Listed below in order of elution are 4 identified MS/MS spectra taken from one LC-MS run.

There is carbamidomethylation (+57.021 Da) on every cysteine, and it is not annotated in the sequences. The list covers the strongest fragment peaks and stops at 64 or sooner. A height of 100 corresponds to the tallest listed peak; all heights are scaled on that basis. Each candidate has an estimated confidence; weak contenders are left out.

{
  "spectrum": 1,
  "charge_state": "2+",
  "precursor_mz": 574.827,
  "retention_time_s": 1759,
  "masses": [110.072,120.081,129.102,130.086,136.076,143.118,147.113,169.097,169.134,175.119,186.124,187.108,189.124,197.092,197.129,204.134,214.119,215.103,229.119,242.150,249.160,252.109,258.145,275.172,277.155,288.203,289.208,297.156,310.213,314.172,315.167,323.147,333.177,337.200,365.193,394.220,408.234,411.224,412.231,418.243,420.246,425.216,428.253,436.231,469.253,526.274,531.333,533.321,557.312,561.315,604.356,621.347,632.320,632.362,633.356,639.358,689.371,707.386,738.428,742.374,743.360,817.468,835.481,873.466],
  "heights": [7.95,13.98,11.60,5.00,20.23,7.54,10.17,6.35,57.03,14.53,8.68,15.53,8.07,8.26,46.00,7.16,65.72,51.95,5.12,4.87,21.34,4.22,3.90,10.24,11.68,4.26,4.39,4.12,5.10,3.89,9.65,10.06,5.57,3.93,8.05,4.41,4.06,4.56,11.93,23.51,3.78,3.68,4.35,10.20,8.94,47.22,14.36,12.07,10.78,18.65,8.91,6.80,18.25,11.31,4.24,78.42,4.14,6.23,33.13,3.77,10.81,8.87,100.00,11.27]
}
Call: VN[Deamidated]VPVIGGHAGK (prob. 0.99)
Peak identities: 147.113 [y1]; 204.134 [y2]; 275.172 [y3]; 412.231 [y4]; 469.253 [y5]; 526.274 [y6]; 639.358 [y7]; 738.428 [y8]; 835.481 [y9]; 418.243 [y9(2+)]; 215.103 [b2]; 314.172 [b3]; 411.224 [b4]; 129.102 [y1-H2O]; 130.086 [y1-NH3]; 186.124 [y2-H2O]; 258.145 [y3-NH3]; 394.220 [y4-H2O]; 197.092 [b2-H2O]; 187.108 [a2]; 169.134 [internal VP-CO]; 197.129 [internal VP]; 252.109 [internal GGH]; 310.213 [internal PVI]; 323.147 [internal GGHA]; 365.193 [internal IGGH]; 561.315 [internal PVIGGH]; 110.072 [imm(H)]

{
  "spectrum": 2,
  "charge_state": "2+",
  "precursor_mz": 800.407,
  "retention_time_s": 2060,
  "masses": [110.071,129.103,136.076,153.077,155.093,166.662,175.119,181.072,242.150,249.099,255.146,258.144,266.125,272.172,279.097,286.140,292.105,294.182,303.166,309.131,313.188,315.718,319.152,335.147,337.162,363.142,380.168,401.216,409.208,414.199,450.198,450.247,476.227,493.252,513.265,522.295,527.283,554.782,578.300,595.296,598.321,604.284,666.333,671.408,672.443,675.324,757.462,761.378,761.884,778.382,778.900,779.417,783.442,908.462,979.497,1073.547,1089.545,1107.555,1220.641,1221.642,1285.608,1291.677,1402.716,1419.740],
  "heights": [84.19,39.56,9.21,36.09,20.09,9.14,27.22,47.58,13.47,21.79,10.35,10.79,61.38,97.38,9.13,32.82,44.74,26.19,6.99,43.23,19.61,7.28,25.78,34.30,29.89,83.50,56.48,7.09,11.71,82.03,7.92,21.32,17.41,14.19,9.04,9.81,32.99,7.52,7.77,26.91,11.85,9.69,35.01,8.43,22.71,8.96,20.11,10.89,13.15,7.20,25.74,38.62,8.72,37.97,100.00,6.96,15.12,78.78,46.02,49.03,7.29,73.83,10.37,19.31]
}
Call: [Carbamyl]-HQALQAEIAGHEPR (prob. 0.99)
Peak identities: 175.119 [y1]; 272.172 [y2]; 401.216 [y3]; 595.296 [y5]; 666.333 [y6]; 779.417 [y7]; 908.462 [y8]; 979.497 [y9]; 1107.555 [y10]; 1220.641 [y11]; 1291.677 [y12]; 1419.740 [y13]; 181.072 [b1]; 309.131 [b2]; 380.168 [b3]; 493.252 [b4]; 255.146 [y2-NH3]; 1089.545 [y10-H2O]; 1402.716 [y13-NH3]; 292.105 [b2-NH3]; 363.142 [b3-NH3]; 476.227 [b4-NH3]; 604.284 [b5-NH3]; 675.324 [b6-NH3]; 153.077 [a1]; 242.150 [internal LQ]; 266.125 [internal AGH]; 313.188 [internal QAL]; 110.071 [imm(H)]; 1221.642 [y11 M+1]

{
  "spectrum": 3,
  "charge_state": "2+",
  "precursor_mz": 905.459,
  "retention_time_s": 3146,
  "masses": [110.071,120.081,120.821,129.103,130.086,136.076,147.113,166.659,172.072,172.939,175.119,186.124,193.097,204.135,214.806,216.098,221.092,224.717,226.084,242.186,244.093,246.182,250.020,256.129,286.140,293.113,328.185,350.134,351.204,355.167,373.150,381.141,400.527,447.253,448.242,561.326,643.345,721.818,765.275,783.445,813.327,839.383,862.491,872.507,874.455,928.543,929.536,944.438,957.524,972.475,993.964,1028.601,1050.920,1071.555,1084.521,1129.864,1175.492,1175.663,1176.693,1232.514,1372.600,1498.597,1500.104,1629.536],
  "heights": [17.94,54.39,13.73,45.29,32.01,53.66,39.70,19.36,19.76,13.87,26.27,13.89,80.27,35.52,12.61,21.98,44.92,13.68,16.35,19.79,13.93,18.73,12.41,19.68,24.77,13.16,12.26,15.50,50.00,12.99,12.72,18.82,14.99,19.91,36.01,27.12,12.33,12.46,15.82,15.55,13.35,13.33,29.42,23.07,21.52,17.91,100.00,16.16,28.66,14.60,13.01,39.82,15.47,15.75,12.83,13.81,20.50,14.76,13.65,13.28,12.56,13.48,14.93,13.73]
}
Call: GYENGNFVGPTIISN[Deamidated]VK (prob. 0.99)
Peak identities: 147.113 [y1]; 246.182 [y2]; 448.242 [y4]; 561.326 [y5]; 872.507 [y8]; 929.536 [y9]; 1028.601 [y10]; 1175.663 [y11]; 221.092 [b2]; 350.134 [b3]; 129.103 [y1-H2O]; 130.086 [y1-NH3]; 193.097 [a2]; 172.072 [internal NG]; 216.098 [internal EN-CO]; 226.084 [internal EN-H2O]; 244.093 [internal EN]; 256.129 [internal GPT]; 293.113 [internal YE]; 120.081 [imm(F)]; 136.076 [imm(Y)]

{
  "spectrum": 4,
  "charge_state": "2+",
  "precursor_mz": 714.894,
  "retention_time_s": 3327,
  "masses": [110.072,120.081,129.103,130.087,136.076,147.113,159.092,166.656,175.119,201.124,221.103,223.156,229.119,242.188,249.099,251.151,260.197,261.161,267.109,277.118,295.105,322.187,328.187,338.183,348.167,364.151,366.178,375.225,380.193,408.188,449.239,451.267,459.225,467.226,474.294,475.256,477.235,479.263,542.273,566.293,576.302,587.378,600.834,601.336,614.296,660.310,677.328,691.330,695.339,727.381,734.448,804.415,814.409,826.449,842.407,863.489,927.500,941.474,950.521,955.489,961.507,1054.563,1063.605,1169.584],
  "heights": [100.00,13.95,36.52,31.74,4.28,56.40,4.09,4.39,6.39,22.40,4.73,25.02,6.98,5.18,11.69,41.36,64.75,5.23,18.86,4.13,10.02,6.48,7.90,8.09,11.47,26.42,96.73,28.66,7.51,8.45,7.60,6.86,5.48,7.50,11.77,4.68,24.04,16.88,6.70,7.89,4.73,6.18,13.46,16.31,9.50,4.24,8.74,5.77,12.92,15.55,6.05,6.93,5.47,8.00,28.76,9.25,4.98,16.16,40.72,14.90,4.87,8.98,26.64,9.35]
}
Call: VEHLSEFLVDIK (prob. 0.99)
Peak identities: 147.113 [y1]; 260.197 [y2]; 375.225 [y3]; 474.294 [y4]; 587.378 [y5]; 734.448 [y6]; 863.489 [y7]; 950.521 [y8]; 1063.605 [y9]; 600.834 [y10(2+)]; 229.119 [b2]; 366.178 [b3]; 479.263 [b4]; 566.293 [b5]; 695.339 [b6]; 842.407 [b7]; 955.489 [b8]; 1054.563 [b9]; 1169.584 [b10]; 129.103 [y1-H2O]; 130.087 [y1-NH3]; 242.188 [y2-H2O]; 677.328 [b6-H2O]; 201.124 [a2]; 338.183 [a3]; 451.267 [a4]; 814.409 [a7]; 927.500 [a8]; 223.156 [internal HL-CO]; 249.099 [internal EH-H2O]; 251.151 [internal HL]; 261.161 [internal FL]; 267.109 [internal EH]; 277.118 [internal EF]; 328.187 [internal LVD]; 364.151 [internal SEF]; 380.193 [internal EHL]; 467.226 [internal EHLS]; 475.256 [internal FLVD]; 477.235 [internal LSEF]; 110.072 [imm(H)]; 120.081 [imm(F)]; 601.336 [y10(2+) M+1]

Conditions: The sample was prepared from Homo sapiens. Recorded for this sample: clinical group: histologically normal; time: adult; material: kidney; extract: basic reversed-phase peptide fractionation; method: basic reversed-phase fractionation, LTQ Orbitrap Velos; fraction: 18. The proteins underwent trypsin digestion. Precursor fragmentation: HCD.